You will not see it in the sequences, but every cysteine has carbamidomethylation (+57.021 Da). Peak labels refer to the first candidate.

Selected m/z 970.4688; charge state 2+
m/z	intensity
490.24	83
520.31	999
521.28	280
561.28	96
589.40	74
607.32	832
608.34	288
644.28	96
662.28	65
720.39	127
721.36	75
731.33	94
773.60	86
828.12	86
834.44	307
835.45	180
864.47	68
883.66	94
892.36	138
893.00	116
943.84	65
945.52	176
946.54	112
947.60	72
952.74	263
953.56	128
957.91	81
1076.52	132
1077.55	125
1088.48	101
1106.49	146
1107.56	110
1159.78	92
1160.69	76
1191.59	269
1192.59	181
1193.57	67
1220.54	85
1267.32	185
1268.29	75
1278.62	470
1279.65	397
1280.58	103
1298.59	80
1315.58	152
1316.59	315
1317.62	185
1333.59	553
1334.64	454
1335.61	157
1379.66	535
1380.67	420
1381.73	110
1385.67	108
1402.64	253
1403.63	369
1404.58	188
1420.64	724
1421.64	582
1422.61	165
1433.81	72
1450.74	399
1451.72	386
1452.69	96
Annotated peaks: y4 520.31, y5 +S 607.32, y6 +L 720.39, y7 +N 834.44, y9 +LE 1076.52, y10 +D 1191.59, y11 +S 1278.62, y12 +T 1379.66, y13 +A 1450.74, y15(2+) +GF 828.12, y16(2+) +E 892.36, b5 490.24, b6 +A 561.28, b7 +T 662.28, b9 +SD 864.47, b11 +LE 1106.49, b12 +N 1220.54, b13 +L 1333.59, b14 +S 1420.64, y5-18 589.40, y8-18 945.52, y13-17 1433.81, b7-18 644.28, b8-18 731.33, b11-18 1088.48, b13-18 1315.58, b13-17 1316.59, b14-18 1402.64, b14-17 1403.63, y4 M+1 521.28, y5 M+1 608.34, y7 M+1 835.45, y8-18 M+1 946.54, b11 M+1 1107.56, y10 M+1 1192.59, y11 M+1 1279.65, b13-17 M+1 1317.62, b13 M+1 1334.64, y12 M+1 1380.67, b14-17 M+1 1404.58, b14 M+1 1421.64, y13 M+1 1451.72
Sequence: GVEGFATSDLENLSPFEK
Certainty: 99%
Close rivals: none
Modified residues: none | Formula: C86H130N20O31 | Calculated mass: 1938.9211 Da | Bonds covered: 11 of 17 | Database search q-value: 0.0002 | Protein match: malate dehydrogenase (KP509_28G059400, A0A8T2REE3) | Measured neutral mass: 1938.923 Da | Order not shown by the fragments: G1-V2, G4-F5, L10-E11, P15-K18

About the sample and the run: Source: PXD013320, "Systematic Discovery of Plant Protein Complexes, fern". The sample material stems from Ceratopteris richardii. Enzyme: trypsin. The instrument was Orbitrap Fusion. MS2 resolution: low (0.5 m/z tolerance).